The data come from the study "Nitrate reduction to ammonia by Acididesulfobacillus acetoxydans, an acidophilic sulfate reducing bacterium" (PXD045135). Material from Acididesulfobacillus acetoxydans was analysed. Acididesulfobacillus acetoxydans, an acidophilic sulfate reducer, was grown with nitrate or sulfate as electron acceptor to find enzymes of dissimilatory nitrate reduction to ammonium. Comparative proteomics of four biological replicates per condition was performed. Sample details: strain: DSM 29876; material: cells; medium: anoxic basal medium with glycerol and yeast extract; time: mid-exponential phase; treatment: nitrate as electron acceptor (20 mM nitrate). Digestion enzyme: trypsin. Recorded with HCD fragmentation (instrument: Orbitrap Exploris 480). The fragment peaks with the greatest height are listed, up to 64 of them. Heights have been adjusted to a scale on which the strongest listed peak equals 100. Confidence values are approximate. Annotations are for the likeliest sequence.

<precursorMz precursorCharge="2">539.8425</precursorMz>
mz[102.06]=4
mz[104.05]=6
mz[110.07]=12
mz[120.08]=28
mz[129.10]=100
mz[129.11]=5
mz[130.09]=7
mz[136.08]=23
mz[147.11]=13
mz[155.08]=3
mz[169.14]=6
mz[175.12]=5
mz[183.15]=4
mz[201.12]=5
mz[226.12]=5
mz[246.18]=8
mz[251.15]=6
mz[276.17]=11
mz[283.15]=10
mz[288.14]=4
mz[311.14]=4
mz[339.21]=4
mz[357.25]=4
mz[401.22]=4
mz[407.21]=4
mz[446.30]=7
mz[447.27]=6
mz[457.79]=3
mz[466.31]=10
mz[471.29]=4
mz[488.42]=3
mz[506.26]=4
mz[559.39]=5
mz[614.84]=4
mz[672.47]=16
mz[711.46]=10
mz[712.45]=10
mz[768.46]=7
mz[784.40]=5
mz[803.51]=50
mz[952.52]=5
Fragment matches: 147.11: y1 +K, 246.18: y2 +V, 446.30: y4 +TV, 559.39: y5 +L, 672.47: y6 +L, 803.51: y7 +M, 466.31: y8²⁺ +K, 276.17: b2 +FK, 407.21: b3 +M, 129.10: y1-H2O, 130.09: y1-NH3, 104.05: Imm-M, 120.08: Imm-F
Proposed sequence: FKMLLTVVK, 99%
Mods: none
Bond coverage: 7 of 8
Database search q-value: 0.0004
Protein: Cupin domain protein (DEACI_0772, A0A8S0W3G4)
Protein positions: 102-110
Order not fixed by the main ion series: T6-V7